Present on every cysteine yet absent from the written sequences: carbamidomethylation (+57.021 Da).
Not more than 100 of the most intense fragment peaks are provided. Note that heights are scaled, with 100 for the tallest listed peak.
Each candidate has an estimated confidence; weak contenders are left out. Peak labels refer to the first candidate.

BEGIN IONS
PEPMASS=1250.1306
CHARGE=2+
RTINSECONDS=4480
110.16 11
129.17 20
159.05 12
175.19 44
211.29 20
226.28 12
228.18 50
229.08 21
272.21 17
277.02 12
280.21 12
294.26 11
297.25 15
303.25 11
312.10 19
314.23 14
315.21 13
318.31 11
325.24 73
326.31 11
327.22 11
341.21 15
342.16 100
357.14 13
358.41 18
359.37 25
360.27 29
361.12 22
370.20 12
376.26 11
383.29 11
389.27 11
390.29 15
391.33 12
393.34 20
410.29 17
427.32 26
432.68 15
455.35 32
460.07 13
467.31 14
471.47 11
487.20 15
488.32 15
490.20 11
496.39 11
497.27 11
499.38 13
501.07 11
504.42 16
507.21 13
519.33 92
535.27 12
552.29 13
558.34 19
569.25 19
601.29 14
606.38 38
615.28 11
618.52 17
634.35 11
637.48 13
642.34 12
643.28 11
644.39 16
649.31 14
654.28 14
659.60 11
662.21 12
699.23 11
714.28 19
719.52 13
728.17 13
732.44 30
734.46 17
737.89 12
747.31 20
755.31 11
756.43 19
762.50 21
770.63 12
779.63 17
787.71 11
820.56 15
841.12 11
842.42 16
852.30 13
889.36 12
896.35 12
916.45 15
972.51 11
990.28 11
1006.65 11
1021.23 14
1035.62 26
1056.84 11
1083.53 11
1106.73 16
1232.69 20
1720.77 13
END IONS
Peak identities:
y1 175.19
b2 228.18
y2 303.25
a3 314.23
b3-NH3 325.24
b3 342.16
y3 390.29
a4 427.32
b4 455.35
y4 519.33
b5-NH3 535.27
b5 552.29
y5 606.38
a6 637.48
y6 719.52
b7-NH3 762.50
b7 779.63
y7 820.56
b9-NH3 1006.65
y9 1035.62
y10 1106.73
y15 1720.77
Interpretation: INNLPLNPM[Oxidation]IEQATNTLSESQR - 99%
Modified residues: oxidation on M9
Formula: C104H175N31O38S
Intensity explained: 37%
Cleavages seen: 14 of 21
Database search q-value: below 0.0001
Neutral mass: 2498.247 Da
Order not shown by the fragments: I1-N2, L6-N7, P8-Q12, T14-N15

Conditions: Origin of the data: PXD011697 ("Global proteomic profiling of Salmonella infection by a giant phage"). In terms of species, the sample is from Salmonella phage SPN3US. Sample conditions: material: cells; medium: M9CA medium with glucose. The peptides result from digestion with trypsin. Data acquired on Orbitrap Fusion Lumos. MS2 resolution: low (0.5 m/z tolerance).